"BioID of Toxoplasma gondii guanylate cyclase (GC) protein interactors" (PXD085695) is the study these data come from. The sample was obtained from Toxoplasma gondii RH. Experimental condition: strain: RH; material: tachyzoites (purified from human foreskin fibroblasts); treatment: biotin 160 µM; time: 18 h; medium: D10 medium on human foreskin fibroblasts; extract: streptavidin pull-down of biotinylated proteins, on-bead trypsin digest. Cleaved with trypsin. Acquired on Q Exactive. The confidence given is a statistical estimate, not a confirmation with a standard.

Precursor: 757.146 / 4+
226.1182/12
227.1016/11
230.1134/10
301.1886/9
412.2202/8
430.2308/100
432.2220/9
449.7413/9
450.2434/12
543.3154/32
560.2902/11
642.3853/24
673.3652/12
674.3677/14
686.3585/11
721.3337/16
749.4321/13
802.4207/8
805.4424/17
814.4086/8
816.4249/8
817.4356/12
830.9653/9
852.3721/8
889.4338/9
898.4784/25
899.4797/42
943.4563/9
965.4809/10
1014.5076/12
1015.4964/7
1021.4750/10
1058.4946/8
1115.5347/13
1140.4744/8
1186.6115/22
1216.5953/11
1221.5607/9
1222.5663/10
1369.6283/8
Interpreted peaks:
430.2308 → y4+
543.3154 → y5+
642.3853 → y6+
805.4424 → y7+
965.4809 → y8+
749.4321 → b14++
830.9653 → b15++
898.4784 → b24+++
412.2202 → y4-H2O+
227.1016 → int(PE)
230.1134 → int(QT)
Assignment: KVSLVAATLRPETMYGQTNC[Carbamidomethyl]YVLPEGK, probability 90%
PTMs: carbamidomethylation on C20 | Calculated monoisotopic mass: 3024.5413 Da | Backbone bonds with an ion: 8 of 26 | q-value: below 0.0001
Likely also present: LALTTAEYLAYER (2+, m/z 757.40): y6+ 814.4086, y7+ 943.4563, y9+ 1115.5347, y10+ 1216.5953